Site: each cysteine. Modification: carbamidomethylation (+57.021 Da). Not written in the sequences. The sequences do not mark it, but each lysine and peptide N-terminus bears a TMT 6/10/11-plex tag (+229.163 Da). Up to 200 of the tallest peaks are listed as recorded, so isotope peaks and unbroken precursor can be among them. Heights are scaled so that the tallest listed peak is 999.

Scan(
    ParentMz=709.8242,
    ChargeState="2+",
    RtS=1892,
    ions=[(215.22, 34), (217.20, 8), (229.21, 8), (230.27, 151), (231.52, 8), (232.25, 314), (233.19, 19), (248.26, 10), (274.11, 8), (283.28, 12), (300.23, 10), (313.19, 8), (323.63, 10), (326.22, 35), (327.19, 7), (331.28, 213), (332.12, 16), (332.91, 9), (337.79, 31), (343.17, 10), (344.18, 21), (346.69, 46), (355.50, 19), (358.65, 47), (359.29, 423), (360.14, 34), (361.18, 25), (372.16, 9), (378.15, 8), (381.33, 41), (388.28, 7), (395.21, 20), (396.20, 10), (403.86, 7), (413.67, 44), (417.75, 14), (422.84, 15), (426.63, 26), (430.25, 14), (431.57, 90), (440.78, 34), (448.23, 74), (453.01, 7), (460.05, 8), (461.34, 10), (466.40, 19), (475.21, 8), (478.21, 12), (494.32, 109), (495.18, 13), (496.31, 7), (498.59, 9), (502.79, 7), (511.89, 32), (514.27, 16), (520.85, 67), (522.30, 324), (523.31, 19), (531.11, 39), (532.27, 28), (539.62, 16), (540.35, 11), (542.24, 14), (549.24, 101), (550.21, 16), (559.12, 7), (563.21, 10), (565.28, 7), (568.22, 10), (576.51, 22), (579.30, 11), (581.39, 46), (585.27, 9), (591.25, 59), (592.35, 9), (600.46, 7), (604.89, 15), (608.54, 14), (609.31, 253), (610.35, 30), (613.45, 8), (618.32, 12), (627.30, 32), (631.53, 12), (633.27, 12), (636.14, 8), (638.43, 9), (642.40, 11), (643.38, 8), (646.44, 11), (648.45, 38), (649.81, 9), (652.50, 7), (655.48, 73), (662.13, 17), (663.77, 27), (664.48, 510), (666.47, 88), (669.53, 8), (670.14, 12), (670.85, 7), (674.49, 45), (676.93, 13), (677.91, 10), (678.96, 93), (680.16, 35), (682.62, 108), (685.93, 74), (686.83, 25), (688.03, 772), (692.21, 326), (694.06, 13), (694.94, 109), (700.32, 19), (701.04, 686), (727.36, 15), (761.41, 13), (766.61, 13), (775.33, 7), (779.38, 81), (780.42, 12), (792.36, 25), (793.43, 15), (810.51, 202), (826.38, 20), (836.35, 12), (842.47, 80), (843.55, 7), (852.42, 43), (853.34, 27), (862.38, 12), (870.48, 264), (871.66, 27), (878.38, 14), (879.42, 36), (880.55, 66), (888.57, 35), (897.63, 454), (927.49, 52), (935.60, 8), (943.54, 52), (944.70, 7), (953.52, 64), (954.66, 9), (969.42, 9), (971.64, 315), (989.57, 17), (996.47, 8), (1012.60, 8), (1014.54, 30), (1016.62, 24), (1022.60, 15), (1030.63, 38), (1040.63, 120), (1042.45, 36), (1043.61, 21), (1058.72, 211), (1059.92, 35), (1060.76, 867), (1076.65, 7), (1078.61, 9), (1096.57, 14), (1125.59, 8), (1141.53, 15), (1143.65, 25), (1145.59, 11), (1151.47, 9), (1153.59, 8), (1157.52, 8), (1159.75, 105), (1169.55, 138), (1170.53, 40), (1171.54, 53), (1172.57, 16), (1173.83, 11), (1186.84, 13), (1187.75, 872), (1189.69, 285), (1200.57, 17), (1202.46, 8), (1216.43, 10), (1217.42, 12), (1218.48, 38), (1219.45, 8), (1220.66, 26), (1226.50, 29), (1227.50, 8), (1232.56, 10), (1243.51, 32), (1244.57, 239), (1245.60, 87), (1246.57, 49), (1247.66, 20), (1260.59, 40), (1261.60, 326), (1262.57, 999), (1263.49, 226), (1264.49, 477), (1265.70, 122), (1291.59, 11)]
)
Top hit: EYSTCTSEGR
Estimated confidence: 99%
Competing matches: none found
Modifications: only the fixed ones
Elemental formula: C54[13C]4H92N15[15N]O23S
Precursor error: -0.6 ppm
Intensity explained: 49%
Backbone bonds with an ion: 8 of 9
Species: Homo sapiens
Residues whose order the peaks leave open: T4-C5
Fragment matches:
1187.75 b8+
1060.76 y9+
701.04 p-H2O++
897.63 y8+
359.29 b1+
522.30 b2+
971.64 b6+
232.25 y2+
870.48 b5+
609.31 b3+
1244.57 b9+
331.28 a1+
1058.72 b7+
810.51 y7+
1169.55 b8-H2O+
1040.63 b7-H2O+
494.32 a2+
682.62 a4+
549.24 y5+
1245.60 b9+ iso1
842.47 a5+
448.23 y4+
880.55 y8-NH3+
953.52 b6-H2O+
581.39 a3+
852.42 b5-H2O+
1170.53 b8-H2O+ iso1
1030.63 a7+
879.42 y8-H2O+
215.22 y2-NH3+
360.14 b1+ iso1
610.35 b3+ iso1
871.66 b5+ iso1
853.34 b5-H2O+ iso1
792.36 y7-H2O+
523.31 b2+ iso1
550.21 y5+ iso1
793.43 y7-H2O+ iso1
954.66 b6-H2O+ iso1

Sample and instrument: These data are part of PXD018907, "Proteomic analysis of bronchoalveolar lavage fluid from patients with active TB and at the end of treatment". The biological material was derived from Homo sapiens. BALF supernatant filtered, concentrated, albumin/IgG depleted, acetone precipitated, FASP trypsin digestion, TMT 10-plex labelling, pooled, C18 StageTip high-pH fractionation (10 fractions); nanoLC C18, Orbitrap Fusion Lumos, positive DDA SPS-MS3. Recorded for this sample: material: bronchoalveolar lavage fluid supernatant; mixed groups: active TB pretreatment and end of treatment in one TMT set; extract: albumin and IgG depleted, C18 StageTip fractionated peptides; fraction: fraction 1. Proteins were proteolysed with trypsin. Note that the data were acquired on Orbitrap Fusion Lumos with CID fragmentation. The fragment scans are low resolution (about ±0.5 m/z).